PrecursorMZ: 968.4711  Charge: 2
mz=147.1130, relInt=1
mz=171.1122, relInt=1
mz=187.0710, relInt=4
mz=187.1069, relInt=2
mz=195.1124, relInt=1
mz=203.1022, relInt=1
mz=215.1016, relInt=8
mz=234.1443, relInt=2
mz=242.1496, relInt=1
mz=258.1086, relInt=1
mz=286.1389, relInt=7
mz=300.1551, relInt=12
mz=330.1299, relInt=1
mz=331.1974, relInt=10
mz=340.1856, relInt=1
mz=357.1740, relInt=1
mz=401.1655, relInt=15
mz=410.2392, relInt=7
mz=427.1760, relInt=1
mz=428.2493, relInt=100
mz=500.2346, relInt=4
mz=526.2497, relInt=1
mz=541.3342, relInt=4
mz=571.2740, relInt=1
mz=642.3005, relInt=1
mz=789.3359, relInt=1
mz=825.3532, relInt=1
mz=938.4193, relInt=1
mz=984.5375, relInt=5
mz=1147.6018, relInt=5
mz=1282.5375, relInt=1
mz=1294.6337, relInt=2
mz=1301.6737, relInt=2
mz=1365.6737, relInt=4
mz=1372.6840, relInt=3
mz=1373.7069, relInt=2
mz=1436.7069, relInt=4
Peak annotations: y(1) 147.1130, int. VA 171.1122, b(2) 187.0710, int. DV-CO 187.1069, int. PP 195.1124, int. DV 215.1016, y(2) 234.1443, int. VAA 242.1496, b(3) 286.1389, int. DVD 330.1299, y(3) 331.1974, int. NEL 357.1740, b(4) 401.1655, y(4)-H2O 410.2392, y(4) 428.2493, b(5) 500.2346, y(5) 541.3342, b(6) 571.2740, b(7) 642.3005, b(8) 789.3359, y(9) 984.5375, y(10) 1147.6018, b(12) 1282.5375, y(11) 1294.6337, y(12)-CH4SO 1301.6737, y(12) 1365.6737, y(13) 1436.7069
Suggested sequence: ADVDVAAM(ox)YSNELLPPSK (confidence 99%)
PTMs: oxidation on M8; Chemical formula: C84H134N20O30S; Calculated mass: 1934.9295 Da; Mass error: -1.0 ppm; Intensity explained: 88%; Source protein: Thiamine pyrimidine synthase (CHLRE_07g332450v5, A8IGU4); Organism: Chlamydomonas reinhardtii; Measured neutral mass: 1934.928 Da; Residues whose order the peaks leave open: A1-D2, S10-E12

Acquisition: Source organism: Chlamydomonas reinhardtii. Sample details: material: soluble secretome of mating gametes; extract: SDS-PAGE gel slice, tryptic digest. Digest: trypsin. The spectra were recorded on Orbitrap Fusion.